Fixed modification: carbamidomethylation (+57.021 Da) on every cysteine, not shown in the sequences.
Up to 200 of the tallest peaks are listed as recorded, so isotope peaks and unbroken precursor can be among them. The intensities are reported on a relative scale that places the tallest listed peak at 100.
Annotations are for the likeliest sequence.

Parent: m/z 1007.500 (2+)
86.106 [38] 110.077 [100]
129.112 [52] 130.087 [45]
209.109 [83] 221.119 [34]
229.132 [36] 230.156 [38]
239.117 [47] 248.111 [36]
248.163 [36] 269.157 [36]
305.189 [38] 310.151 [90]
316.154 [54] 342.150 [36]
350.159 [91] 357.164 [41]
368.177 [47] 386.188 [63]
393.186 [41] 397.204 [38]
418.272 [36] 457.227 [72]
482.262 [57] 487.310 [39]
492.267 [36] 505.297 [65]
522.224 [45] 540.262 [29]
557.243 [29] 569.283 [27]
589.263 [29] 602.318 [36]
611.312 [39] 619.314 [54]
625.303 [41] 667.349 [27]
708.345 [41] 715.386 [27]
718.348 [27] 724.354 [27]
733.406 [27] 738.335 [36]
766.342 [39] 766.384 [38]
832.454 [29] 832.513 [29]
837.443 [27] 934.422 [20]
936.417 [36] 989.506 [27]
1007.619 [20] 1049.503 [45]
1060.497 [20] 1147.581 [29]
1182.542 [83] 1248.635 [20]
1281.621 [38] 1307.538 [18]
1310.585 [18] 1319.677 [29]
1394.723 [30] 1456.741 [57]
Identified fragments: 248.163 = y2; 305.189 = y3; 418.272 = y4; 505.297 = y5; 733.406 = y7; 832.454 = y8; 1147.581 = y11; 1248.635 = y12; 1319.677 = y13; 1456.741 = y14; 386.188 = b3; 457.227 = b4; 766.384 = b7; 1182.542 = b11; 1281.621 = b12; 1394.723 = b13; 130.087 = y1-NH3; 230.156 = y2-H2O; 602.318 = y6-H2O; 715.386 = y7-H2O; 368.177 = b3-H2O; 540.262 = b5-H2O; 936.417 = b9-H2O; 1049.503 = b10-H2O; 310.151 = THA internal; 316.154 = SID internal
Sequence: FTHATHATSIDVIDSLGTK
Estimated confidence: high
Alternative assignments: none
Modifications: none; Elemental formula: C88H140N24O30; Share of listed intensity explained: 43%; Backbone bonds with an ion: 13 of 18; From protein: Flagellar hook protein FlgE (flgE, P50610); Position in protein: 477-495; Organism: Helicobacter pylori

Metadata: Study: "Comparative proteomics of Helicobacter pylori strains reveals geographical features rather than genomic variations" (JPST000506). The sample: organism: Helicobacter pylori. Digestion enzyme: trypsin.